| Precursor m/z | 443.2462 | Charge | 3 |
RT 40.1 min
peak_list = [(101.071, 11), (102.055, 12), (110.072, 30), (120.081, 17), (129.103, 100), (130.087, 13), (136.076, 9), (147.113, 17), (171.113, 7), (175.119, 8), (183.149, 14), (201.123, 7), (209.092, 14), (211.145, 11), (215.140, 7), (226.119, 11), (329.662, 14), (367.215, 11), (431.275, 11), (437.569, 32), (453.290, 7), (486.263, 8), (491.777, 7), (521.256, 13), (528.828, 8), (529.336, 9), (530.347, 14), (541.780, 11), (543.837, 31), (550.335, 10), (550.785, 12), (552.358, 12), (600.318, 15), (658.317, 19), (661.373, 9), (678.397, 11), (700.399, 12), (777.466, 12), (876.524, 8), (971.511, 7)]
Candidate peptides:
- KVESLIHDATSK: almost certain
Precursor error: +1.8 ppm
Explained intensity: 53%
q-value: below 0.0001
Precursor neutral mass: 1326.717 Da
Labelled peaks: 147.113 y1, 521.256 y5, 658.317 y6, 329.662 y6²⁺, 971.511 y9, 486.263 y9²⁺, 550.785 y10²⁺, 600.318 y11²⁺, 129.103 y1-H2O, 130.087 y1-NH3, 541.780 y10-H2O²⁺, 211.145 b2-NH3, 437.569 parent-NH3³⁺, 102.055 imm(E), 110.072 imm(H)

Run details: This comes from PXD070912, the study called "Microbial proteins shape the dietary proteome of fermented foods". The sample: material: tempeh; extract: SDS lysate, S-Trap tryptic peptides. Digested with trypsin. How were the spectra acquired? On Orbitrap Exploris 480, using HCD.